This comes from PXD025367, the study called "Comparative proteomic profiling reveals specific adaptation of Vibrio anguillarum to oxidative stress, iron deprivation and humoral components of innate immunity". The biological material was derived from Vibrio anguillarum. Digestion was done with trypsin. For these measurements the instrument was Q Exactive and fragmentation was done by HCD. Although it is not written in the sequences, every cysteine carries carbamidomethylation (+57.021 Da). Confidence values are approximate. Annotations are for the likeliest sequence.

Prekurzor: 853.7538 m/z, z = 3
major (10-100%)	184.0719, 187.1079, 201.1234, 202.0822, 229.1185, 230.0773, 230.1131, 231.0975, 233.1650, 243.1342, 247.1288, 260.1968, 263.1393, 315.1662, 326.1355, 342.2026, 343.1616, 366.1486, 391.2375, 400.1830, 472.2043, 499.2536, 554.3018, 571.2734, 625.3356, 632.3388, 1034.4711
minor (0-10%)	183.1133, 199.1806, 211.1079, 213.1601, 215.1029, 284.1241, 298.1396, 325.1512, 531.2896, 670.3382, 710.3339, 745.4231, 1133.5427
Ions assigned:
260.1968 → y2
391.2375 → y3
554.3018 → y4
625.3356 → y5
230.0773 → b2
343.1616 → b3
472.2043 → b4
571.2734 → b5
670.3382 → b6
325.1512 → b3-H2O
326.1355 → b3-NH3
710.3339 → b7-NH3
202.0822 → a2
315.1662 → a3
187.1079 → internal DV-CO
201.1234 → internal DI-CO
215.1029 → internal DV
229.1185 → internal DI
243.1342 → internal IE
342.2026 → internal IEV
366.1486 → internal AYM
400.1830 → internal GIND
Proposed peptide: NDIEVVGINDLIDVDYM[+15.9949]AYMLK
Match probability: 90%
Close rivals: none found
Mods: oxidation on M17
Calculated mass: 2558.2284 Da
Error: +4.4 ppm
Explained intensity: 70%
Bond coverage: 9 of 21
Precursor neutral mass: 2558.240 Da
Residues the ladder does not order: N1-D2, G7-M17, L21-K22